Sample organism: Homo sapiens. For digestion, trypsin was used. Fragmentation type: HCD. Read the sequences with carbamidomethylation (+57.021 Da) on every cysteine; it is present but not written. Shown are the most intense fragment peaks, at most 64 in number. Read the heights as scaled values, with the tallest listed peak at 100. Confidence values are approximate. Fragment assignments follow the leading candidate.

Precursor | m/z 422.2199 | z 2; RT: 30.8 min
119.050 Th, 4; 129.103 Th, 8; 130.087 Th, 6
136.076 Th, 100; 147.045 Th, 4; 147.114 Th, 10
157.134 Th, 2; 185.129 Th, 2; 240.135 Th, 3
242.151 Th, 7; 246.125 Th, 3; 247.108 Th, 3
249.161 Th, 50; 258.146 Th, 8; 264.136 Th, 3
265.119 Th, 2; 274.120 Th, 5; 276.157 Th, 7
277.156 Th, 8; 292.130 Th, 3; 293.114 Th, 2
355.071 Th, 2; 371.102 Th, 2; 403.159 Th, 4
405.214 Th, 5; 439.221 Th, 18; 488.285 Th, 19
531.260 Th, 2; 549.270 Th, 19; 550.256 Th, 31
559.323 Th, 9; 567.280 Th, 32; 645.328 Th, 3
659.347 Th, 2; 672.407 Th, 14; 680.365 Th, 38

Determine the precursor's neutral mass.
842.425 Da; that is (m/z − 1.00728) times 2.

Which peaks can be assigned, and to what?
y1 +K = 147.114, y2 +E = 276.157, y3 +Y = 439.221, y4 +Q = 567.280, y5 +L = 680.365, b2 +YL = 277.156, b3 +Q = 405.214, y1-H2O = 129.103, y1-NH3 = 130.087, y2-H2O = 258.146, y4-H2O = 549.270, y4-NH3 = 550.256, a2 = 249.161, int(LQ) = 242.151, int(QY-CO) = 264.136, int(YE-CO) = 265.119, int(QY) = 292.130, int(YE) = 293.114, Y immonium = 136.076

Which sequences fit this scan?
#1 YLQYEK: 99%